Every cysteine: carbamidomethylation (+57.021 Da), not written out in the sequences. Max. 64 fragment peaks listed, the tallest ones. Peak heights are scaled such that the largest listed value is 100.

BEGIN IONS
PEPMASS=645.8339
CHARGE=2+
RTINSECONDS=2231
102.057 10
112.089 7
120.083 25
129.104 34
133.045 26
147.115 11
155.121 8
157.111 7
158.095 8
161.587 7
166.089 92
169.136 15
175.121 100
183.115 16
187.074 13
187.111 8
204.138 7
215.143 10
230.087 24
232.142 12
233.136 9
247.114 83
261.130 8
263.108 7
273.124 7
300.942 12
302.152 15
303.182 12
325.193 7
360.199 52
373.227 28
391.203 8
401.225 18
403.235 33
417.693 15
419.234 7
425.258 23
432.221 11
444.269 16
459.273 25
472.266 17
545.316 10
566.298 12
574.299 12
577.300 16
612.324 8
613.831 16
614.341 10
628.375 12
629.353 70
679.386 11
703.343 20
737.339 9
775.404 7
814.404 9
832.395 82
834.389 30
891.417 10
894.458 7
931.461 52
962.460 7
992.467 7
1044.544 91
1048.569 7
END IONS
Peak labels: y1 +R at 175.121 | y2 +G at 232.142 | y4 +QV at 459.273 | y5 +D at 574.299 | y6 +E at 703.343 | y7 +E at 832.395 | y8 +V at 931.461 | y9 +L at 1044.544 | b2 +VM(ox) at 247.114 | b3 +L at 360.199 | y1-H2O at 157.111 | y1-NH3 at 158.095 | b2-CH4SO at 183.115 | p-CH4SO^2 at 613.831 | imm. E at 102.057 | imm. R-NH3 at 112.089
Candidates, best first:
1) VM(ox)LVEEDQVGR (confidence 0.99)
Mods: oxidation on M2 | Chemical formula: C53H91N15O20S | Error: +19.1 ppm | Explained intensity: 43% | Backbone bonds with an ion: 8 of 10 | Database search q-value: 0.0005 | Protein: YwbE family protein (CKN69_01170, A0A4R9CMN8) | Measured neutral mass: 1289.653 Da

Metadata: Sample details: material: bacterial cells; medium: meat simulation medium; time: exponential growth phase. The sample was digested using trypsin. Instrument used: Q Exactive HF-X. Fragmentation used: HCD.